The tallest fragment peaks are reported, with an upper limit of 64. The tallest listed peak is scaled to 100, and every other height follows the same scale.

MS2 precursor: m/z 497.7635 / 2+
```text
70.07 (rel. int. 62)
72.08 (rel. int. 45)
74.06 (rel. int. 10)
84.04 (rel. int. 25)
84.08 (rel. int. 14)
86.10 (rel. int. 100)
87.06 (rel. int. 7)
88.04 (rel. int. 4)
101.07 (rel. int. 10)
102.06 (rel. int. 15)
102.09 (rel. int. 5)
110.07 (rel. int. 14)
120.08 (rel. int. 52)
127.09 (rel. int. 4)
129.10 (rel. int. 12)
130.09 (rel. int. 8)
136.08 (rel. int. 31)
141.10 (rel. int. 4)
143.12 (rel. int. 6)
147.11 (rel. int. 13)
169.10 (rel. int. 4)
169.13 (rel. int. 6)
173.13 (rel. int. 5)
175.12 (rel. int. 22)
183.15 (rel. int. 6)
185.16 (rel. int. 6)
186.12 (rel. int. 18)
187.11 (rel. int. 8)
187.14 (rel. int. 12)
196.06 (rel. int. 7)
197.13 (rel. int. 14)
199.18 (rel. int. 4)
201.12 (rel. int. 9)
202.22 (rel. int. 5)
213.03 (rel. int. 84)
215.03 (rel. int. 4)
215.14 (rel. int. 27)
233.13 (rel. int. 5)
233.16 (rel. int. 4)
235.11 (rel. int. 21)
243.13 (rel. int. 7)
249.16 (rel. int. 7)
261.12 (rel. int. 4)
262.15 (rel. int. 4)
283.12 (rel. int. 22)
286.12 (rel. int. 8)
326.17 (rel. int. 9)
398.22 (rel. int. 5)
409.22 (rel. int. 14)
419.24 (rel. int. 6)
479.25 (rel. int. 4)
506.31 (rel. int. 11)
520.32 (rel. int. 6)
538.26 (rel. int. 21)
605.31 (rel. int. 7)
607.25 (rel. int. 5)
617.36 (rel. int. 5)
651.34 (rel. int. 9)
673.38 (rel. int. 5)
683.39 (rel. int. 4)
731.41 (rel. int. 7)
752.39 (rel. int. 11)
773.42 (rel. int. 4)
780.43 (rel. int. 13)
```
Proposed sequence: ELTLEFSR
How sure: confident, 99%
PTMs: none; Formula: C44H71N11O15; Monoisotopic mass: 993.5131 Da; Matched intensity: 36%; Cleavages seen: 6 of 7; Species: Danio rerio; Residues the ladder does not order: E1-L2
Explained peaks:
```text
70.07 (rel. int. 62) [unknown]
72.08 (rel. int. 45) [unknown]
74.06 (rel. int. 10) [imm T]
84.04 (rel. int. 25) [imm E-18]
84.08 (rel. int. 14) [unknown]
86.10 (rel. int. 100) [imm L/I]
87.06 (rel. int. 7) [unknown]
88.04 (rel. int. 4) [unknown]
101.07 (rel. int. 10) [unknown]
102.06 (rel. int. 15) [a1]
102.09 (rel. int. 5) [unknown]
110.07 (rel. int. 14) [unknown]
120.08 (rel. int. 52) [imm F]
127.09 (rel. int. 4) [unknown]
129.10 (rel. int. 12) [unknown]
130.09 (rel. int. 8) [unknown]
136.08 (rel. int. 31) [unknown]
141.10 (rel. int. 4) [unknown]
143.12 (rel. int. 6) [unknown]
147.11 (rel. int. 13) [unknown]
169.10 (rel. int. 4) [unknown]
169.13 (rel. int. 6) [unknown]
173.13 (rel. int. 5) [unknown]
175.12 (rel. int. 22) [y1]
183.15 (rel. int. 6) [unknown]
185.16 (rel. int. 6) [unknown]
186.12 (rel. int. 18) [unknown]
187.11 (rel. int. 8) [unknown]
187.14 (rel. int. 12) [unknown]
196.06 (rel. int. 7) [unknown]
197.13 (rel. int. 14) [unknown]
199.18 (rel. int. 4) [unknown]
201.12 (rel. int. 9) [unknown]
202.22 (rel. int. 5) [unknown]
213.03 (rel. int. 84) [unknown]
215.03 (rel. int. 4) [unknown]
215.14 (rel. int. 27) [a2]
233.13 (rel. int. 5) [unknown]
233.16 (rel. int. 4) [unknown]
235.11 (rel. int. 21) [unknown]
243.13 (rel. int. 7) [b2]
249.16 (rel. int. 7) [unknown]
261.12 (rel. int. 4) [y4-17^2]
262.15 (rel. int. 4) [y2]
283.12 (rel. int. 22) [unknown]
286.12 (rel. int. 8) [unknown]
326.17 (rel. int. 9) [b3-18]
398.22 (rel. int. 5) [unknown]
409.22 (rel. int. 14) [y3]
419.24 (rel. int. 6) [unknown]
479.25 (rel. int. 4) [unknown]
506.31 (rel. int. 11) [unknown]
520.32 (rel. int. 6) [unknown]
538.26 (rel. int. 21) [y4]
605.31 (rel. int. 7) [unknown]
607.25 (rel. int. 5) [unknown]
617.36 (rel. int. 5) [unknown]
651.34 (rel. int. 9) [y5]
673.38 (rel. int. 5) [unknown]
683.39 (rel. int. 4) [unknown]
731.41 (rel. int. 7) [unknown]
752.39 (rel. int. 11) [y6]
773.42 (rel. int. 4) [unknown]
780.43 (rel. int. 13) [unknown]
```

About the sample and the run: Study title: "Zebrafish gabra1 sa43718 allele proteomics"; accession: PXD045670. Sample source (organism): Danio rerio. The sample: material: whole brain homogenate. Proteins were proteolysed with trypsin. Instrument of acquisition: Q Exactive.